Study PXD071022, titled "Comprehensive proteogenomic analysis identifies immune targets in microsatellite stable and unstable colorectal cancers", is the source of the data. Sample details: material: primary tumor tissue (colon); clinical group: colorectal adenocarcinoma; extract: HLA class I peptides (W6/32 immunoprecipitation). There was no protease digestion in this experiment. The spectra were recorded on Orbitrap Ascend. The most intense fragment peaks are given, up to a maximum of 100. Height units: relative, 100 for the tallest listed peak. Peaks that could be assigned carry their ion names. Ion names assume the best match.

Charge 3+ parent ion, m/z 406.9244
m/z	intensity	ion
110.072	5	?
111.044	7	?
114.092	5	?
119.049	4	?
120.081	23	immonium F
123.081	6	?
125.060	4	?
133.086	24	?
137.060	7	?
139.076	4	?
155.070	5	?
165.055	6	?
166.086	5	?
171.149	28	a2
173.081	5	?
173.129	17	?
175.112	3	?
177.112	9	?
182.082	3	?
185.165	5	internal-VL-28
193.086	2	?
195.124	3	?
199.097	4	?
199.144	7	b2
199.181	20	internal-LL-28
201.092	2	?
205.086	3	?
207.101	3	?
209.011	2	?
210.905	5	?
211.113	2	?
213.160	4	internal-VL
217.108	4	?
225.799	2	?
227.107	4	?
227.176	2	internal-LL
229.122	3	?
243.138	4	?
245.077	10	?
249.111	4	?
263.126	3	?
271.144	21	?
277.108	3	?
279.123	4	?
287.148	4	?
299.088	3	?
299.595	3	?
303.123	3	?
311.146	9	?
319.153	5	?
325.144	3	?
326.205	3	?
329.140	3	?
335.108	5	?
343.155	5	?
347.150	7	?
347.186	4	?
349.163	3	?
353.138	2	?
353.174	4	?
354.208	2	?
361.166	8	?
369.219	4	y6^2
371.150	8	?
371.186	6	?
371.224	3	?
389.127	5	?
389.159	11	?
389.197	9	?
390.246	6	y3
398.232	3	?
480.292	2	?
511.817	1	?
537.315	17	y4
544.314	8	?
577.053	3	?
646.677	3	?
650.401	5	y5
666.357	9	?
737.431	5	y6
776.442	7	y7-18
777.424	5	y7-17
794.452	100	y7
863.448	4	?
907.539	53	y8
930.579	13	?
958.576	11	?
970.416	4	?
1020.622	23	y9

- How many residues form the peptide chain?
  11 residues in total.

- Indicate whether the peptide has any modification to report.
  The answer is no.

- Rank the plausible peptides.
  - VVLLGSLFSRK	99%

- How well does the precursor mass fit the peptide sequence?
  Referenced to the computed m/z of 406.9238, the error is +1.5 ppm.

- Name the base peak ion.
  The peak at m/z 794.452 is y7: the last 7 residues (GSLFSRK), charge 1+.